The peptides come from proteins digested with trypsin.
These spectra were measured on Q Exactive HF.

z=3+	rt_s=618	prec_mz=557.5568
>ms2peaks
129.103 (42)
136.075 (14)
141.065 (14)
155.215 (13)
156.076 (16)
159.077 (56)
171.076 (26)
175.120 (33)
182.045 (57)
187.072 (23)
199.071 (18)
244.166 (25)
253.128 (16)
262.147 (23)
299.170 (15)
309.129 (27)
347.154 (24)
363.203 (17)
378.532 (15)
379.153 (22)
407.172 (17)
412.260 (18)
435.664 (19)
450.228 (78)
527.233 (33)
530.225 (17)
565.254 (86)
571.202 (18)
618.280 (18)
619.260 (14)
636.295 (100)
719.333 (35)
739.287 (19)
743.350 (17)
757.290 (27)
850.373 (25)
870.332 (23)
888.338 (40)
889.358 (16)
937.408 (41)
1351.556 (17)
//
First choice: DM[Oxidation]GNHVSMM[Oxidation]ADSTSR
Estimated confidence: strong, 95%
Alternatives: nothing close
Modifications: oxidation on M2 and oxidation on M9
Elemental formula: C62H103N21O27S3
Share of listed intensity explained: 66%
Bond coverage: 11 of 14
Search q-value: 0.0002
Measured neutral mass: 1669.649 Da
Residues the ladder does not order: D1-G3, V6-S7
Assignments: 159.077 is internal-AD-CO; 175.120 is y(1); 187.072 is internal-AD; 199.071 is b(2)-CH4SO; 262.147 is y(2); 309.129 is internal-GNH; 363.203 is y(3); 379.153 is b(7)++; 435.664 is b(8)-H2O++; 450.228 is y(4); 565.254 is y(5); 571.202 is b(5); 618.280 is y(6)-H2O; 619.260 is y(11)++; 636.295 is y(6); 719.333 is y(7)-CH4SO; 739.287 is b(7)-H2O; 757.290 is b(7); 850.373 is y(8)-CH4SO; 870.332 is b(8)-H2O; 888.338 is b(8); 937.408 is y(9)-CH4SO; 1351.556 is y(12)